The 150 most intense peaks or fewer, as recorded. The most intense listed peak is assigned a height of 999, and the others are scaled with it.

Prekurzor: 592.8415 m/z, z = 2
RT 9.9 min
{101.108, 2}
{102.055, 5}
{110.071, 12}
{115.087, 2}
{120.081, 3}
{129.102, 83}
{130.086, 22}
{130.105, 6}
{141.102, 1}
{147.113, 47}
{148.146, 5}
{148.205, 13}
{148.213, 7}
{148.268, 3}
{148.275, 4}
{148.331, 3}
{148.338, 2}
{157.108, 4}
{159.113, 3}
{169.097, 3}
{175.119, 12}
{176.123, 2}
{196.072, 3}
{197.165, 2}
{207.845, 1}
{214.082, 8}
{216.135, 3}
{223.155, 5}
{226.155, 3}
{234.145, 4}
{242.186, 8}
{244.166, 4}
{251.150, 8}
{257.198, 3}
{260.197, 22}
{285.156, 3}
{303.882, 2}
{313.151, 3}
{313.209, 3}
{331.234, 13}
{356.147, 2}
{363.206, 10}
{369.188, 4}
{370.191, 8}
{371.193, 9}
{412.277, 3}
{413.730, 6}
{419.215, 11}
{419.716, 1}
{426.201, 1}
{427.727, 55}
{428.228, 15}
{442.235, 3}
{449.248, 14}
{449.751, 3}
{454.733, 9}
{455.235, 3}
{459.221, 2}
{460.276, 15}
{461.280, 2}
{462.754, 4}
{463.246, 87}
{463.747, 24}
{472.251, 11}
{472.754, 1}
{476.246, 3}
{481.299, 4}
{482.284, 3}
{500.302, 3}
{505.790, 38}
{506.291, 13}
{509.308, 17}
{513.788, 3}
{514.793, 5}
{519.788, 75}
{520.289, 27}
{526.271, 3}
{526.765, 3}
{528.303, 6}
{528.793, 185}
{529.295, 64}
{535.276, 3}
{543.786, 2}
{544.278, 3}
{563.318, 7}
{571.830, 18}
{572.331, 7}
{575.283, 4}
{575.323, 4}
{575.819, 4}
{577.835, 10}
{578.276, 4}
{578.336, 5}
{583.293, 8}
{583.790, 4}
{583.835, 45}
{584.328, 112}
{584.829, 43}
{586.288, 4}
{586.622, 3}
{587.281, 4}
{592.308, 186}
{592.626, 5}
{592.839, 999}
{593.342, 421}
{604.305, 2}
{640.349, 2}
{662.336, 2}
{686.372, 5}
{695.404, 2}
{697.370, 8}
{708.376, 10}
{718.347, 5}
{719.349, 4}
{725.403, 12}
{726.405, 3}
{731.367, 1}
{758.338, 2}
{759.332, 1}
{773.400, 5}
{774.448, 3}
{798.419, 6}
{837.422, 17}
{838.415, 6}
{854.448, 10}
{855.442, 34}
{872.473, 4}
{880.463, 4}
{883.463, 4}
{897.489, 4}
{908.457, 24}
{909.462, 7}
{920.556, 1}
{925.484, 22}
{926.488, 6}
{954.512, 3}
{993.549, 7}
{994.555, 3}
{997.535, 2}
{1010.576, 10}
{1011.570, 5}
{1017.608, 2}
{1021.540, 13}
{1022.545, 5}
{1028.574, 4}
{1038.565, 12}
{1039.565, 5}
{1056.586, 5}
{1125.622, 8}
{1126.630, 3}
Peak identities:
m/z 592.84: precursor 2+
m/z 593.34: precursor 2+ 13C
m/z 584.33: precursor-NH3 2+
m/z 463.25: b8 2+
m/z 129.10: y1-H2O
m/z 519.79: b9 2+
m/z 427.73: b7 2+
m/z 147.11: y1
m/z 583.84: precursor-H2O 2+
m/z 584.83: precursor-NH3 2+ 13C
m/z 505.79: y9-H2O 2+
m/z 855.44: y8-NH3
m/z 520.29: b9 2+ 13C
m/z 908.46: b8-NH3
m/z 463.75: b8 2+ 13C
m/z 260.20: y2
m/z 925.48: b8
m/z 130.09: y1-NH3
m/z 837.42: b7-NH3
m/z 460.28: y4
m/z 428.23: b7 2+ 13C
m/z 331.23: y3
m/z 506.29: y9-H2O 2+ 13C
m/z 1021.54: b9-NH3
m/z 725.40: b6
m/z 1038.57: b9
m/z 419.22: b7-NH3 2+
m/z 854.45: b7
m/z 363.21: b6 2+
m/z 1010.58: a9
m/z 708.38: b6-NH3
m/z 454.73: b8-NH3 2+
m/z 242.19: y2-H2O
m/z 909.46: b8-NH3 13C
m/z 130.11: y1-H2O 13C
m/z 926.49: b8 13C
m/z 686.37: y6
m/z 514.79: y9 2+
m/z 773.40: y7
m/z 1039.57: b9 13C
m/z 1022.55: b9-NH3 13C
m/z 1011.57: a9 13C
m/z 102.06: imm. E
m/z 872.47: y8
m/z 1028.57: y9
m/z 481.30: b4-H2O
m/z 897.49: a8
m/z 313.21: b2
m/z 455.24: b8-NH3 2+ 13C
m/z 412.28: b3
m/z 482.28: b4-NH3
m/z 726.41: b6 13C
m/z 101.11: imm. K
m/z 356.15: internal PEE
m/z 461.28: y4 13C
m/z 419.72: b7-NH3 2+ 13C
Ranked matches:
1) RRVSPEEAIK | firm
Modifications: none
Formula: C50H89N17O16
Calculated mass: 1183.6673 Da
Precursor mass error: +1.0 ppm
Bonds covered: 8 of 9
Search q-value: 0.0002
Protein: Eukaryotic translation initiation factor 2 subunit 1 (EIF2S1, P05198)
Species: Homo sapiens
Measured neutral mass: 1183.668 Da

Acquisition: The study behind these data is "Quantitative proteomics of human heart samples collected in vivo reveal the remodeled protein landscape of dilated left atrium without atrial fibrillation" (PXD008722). The biological material was derived from Homo sapiens. Deep label-free proteomics of cardiac biopsies taken during mitral valve surgery from patients with mitral valve regurgitation and dilated left atrium but no atrial fibrillation, comparing right atrium, left atrium and left ventricle. These runs cover only right atrial biopsies from three individuals, each pre-fractionated into 12 high-pH fractions. Sample details: material: right atrium biopsy; clinical group: mitral valve regurgitation; fraction: 7. Cleavage enzyme: trypsin. Acquisition: HCD on Q Exactive.